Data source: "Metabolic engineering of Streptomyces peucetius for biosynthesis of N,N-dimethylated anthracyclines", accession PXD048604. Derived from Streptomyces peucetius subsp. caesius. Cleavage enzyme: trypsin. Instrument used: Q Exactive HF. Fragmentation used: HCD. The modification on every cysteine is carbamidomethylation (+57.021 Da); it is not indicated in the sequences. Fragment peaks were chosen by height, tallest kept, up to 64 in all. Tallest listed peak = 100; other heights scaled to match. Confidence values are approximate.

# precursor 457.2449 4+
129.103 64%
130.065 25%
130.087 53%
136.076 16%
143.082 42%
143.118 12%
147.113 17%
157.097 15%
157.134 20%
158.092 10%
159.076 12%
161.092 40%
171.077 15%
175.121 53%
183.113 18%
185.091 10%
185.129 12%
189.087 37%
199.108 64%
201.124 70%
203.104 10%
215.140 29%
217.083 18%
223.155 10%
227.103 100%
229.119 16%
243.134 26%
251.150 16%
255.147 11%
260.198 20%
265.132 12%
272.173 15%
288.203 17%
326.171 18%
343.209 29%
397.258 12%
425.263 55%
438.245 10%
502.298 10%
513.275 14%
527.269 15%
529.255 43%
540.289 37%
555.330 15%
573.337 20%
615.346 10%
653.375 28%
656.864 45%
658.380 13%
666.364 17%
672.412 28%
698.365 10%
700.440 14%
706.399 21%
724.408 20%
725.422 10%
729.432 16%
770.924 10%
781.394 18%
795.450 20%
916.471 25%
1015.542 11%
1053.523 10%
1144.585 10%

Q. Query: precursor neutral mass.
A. Take the m/z, subtract 1.00728, multiply what remains by 4, and you get 1824.950 Da.

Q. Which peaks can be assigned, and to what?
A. 425.263 y_3+ | 175.121 y_1+ | 540.289 y_4+ | 653.375 y_5+ | 706.399 y_6-H2O+ | 795.450 y_7+ | 724.408 y_6+ | 288.203 y_2+ | 158.092 y_1-NH3+ | 698.365 y_13++ | 185.091 b_2-H2O+ | 203.104 b_2+

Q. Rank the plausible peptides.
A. TTDLSAKDAQAAIDHLR
Match probability: 0.90

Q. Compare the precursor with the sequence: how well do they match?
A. The error is +9.6 ppm, given a calculated m/z of 457.2405.